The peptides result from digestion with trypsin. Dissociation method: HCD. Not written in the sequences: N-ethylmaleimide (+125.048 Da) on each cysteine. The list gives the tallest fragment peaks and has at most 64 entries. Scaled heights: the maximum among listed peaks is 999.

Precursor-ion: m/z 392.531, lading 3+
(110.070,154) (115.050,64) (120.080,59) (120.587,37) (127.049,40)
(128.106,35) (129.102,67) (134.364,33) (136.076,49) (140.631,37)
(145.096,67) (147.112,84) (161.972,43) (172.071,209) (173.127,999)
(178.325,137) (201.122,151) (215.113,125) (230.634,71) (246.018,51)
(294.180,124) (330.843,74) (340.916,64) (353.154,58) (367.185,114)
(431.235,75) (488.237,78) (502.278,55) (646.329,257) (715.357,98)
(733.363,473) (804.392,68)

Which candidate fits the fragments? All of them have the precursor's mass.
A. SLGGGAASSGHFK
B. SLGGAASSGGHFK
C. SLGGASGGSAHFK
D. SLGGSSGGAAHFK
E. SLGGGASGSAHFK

SLGGGASGSAHFK, candidate E. How many b and y ions match? 8 for A, 5 for B, 7 for C, 6 for D and 10 for E.

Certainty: secure
Fragment ions: 173.127 = a(2), 733.363 = y(7), 646.329 = y(6), 172.071 = int. GGG, 110.070 = immonium H, 201.122 = b(2), 294.180 = y(2), 367.185 = y(7)++, 715.357 = y(7)-H2O, 147.112 = y(1), 488.237 = y(11)++, 431.235 = y(3), 804.392 = y(8), 129.102 = y(1)-H2O, 115.050 = int. GG, 120.080 = immonium F, 353.154 = int. GSAH, 502.278 = y(4)